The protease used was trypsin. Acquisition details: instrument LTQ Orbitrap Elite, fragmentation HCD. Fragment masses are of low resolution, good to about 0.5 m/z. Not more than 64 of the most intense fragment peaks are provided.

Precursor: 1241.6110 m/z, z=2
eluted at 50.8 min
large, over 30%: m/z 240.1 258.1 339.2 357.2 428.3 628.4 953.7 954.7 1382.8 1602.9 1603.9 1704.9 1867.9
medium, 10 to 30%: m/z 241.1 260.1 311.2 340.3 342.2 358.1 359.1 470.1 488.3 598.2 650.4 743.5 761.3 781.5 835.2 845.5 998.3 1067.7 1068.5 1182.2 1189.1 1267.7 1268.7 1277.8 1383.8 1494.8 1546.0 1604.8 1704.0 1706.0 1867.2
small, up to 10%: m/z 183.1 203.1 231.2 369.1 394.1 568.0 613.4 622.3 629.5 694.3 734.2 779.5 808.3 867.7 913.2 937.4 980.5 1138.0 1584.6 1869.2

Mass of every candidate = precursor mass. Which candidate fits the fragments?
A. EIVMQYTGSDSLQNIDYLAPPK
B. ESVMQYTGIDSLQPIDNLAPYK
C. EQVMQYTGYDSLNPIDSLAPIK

C = EQVMQYTGYDSLNPIDSLAPIK. b and y ion matches: 1 for A, 1 for B and 18 for C.

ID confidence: 99%
Matched peaks: 260.1: y2; 428.3: y4; 628.4: y6; 743.5: y7; 953.7: y9; 1067.7: y10; 1267.7: y12; 1382.8: y13; 1546.0: y14; 1602.9: y15; 1704.0: y16; 998.3: y18++; 258.1: b2; 488.3: b4; 779.5: b6; 937.4: b8; 240.1: b2-H2O; 470.1: b4-H2O; 598.2: b5-H2O; 761.3: b6-H2O; 339.2: b3-H2O or y3-H2O; 357.2: b3 or y3; 629.5: y6 M+1; 954.7: y9 M+1; 1068.5: y10 M+1; 1268.7: y12 M+1; 1383.8: y13 M+1; 1603.9: y15 M+1